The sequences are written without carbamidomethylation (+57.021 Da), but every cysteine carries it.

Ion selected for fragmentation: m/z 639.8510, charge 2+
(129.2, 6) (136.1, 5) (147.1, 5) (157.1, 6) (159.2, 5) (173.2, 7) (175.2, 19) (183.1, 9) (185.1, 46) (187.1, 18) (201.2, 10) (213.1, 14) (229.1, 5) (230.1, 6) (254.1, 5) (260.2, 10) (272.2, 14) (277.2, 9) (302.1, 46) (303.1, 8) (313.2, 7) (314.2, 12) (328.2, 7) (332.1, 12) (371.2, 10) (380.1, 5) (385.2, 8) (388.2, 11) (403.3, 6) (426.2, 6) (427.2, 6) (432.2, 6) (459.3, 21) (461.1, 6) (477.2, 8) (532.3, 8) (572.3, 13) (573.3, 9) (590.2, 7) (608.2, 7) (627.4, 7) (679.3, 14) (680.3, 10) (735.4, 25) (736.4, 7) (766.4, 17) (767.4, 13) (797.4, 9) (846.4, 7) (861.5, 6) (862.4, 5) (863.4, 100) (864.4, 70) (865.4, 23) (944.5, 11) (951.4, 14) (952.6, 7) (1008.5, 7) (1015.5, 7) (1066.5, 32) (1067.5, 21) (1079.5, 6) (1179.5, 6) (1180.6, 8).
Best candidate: VLDSEYLAQLK [firm, 99%]
Formula: C58H95N13O19; Calculated monoisotopic mass: 1277.6867 Da; Matched intensity: 55%; Bonds covered: 10 of 10; From protein: RfaE bifunctional protein (Tery_3495, Q10YT9); Residues: 2-12; Organism: Trichodesmium erythraeum; Residues the ladder does not order: none
Peak labels:
(129.2, 6) [unassigned] (136.1, 5) [imm. Y] (147.1, 5) [y1] (157.1, 6) [unassigned] (159.2, 5) [unassigned] (173.2, 7) [unassigned] (175.2, 19) [unassigned] (183.1, 9) [unassigned] (185.1, 46) [a2] (187.1, 18) [unassigned] (201.2, 10) [unassigned] (213.1, 14) [b2] (229.1, 5) [unassigned] (230.1, 6) [unassigned] (254.1, 5) [unassigned] (260.2, 10) [y2] (272.2, 14) [unassigned] (277.2, 9) [unassigned] (302.1, 46) [unassigned] (303.1, 8) [unassigned] (313.2, 7) [unassigned] (314.2, 12) [unassigned] (328.2, 7) [b3] (332.1, 12) [unassigned] (371.2, 10) [y3-NH3] (380.1, 5) [unassigned] (385.2, 8) [unassigned] (388.2, 11) [y3] (403.3, 6) [unassigned] (426.2, 6) [unassigned] (427.2, 6) [unassigned] (432.2, 6) [unassigned] (459.3, 21) [y4] (461.1, 6) [unassigned] (477.2, 8) [unassigned] (532.3, 8) [unassigned] (572.3, 13) [y5] (573.3, 9) [unassigned] (590.2, 7) [y10++] (608.2, 7) [unassigned] (627.4, 7) [unassigned] (679.3, 14) [a6] (680.3, 10) [unassigned] (735.4, 25) [y6] (736.4, 7) [y6 13C] (766.4, 17) [unassigned] (767.4, 13) [unassigned] (797.4, 9) [unassigned] (846.4, 7) [y7-H2O] (861.5, 6) [unassigned] (862.4, 5) [unassigned] (863.4, 100) [a8] (864.4, 70) [y7] (865.4, 23) [y7 13C] (944.5, 11) [unassigned] (951.4, 14) [y8] (952.6, 7) [y8 13C] (1008.5, 7) [unassigned] (1015.5, 7) [unassigned] (1066.5, 32) [y9] (1067.5, 21) [y9 13C] (1079.5, 6) [unassigned] (1179.5, 6) [y10] (1180.6, 8) [unassigned].

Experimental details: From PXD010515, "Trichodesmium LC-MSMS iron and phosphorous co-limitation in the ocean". The sample was prepared from Trichodesmium erythraeum IMS101. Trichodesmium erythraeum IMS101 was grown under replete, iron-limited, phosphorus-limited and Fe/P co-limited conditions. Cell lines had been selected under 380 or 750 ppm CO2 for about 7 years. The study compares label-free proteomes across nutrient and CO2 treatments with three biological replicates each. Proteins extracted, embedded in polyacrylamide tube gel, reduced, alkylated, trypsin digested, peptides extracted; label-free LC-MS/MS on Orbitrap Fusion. Proteins were digested with trypsin. Measured on Orbitrap Fusion. Fragment masses are of low resolution, good to about 0.5 m/z.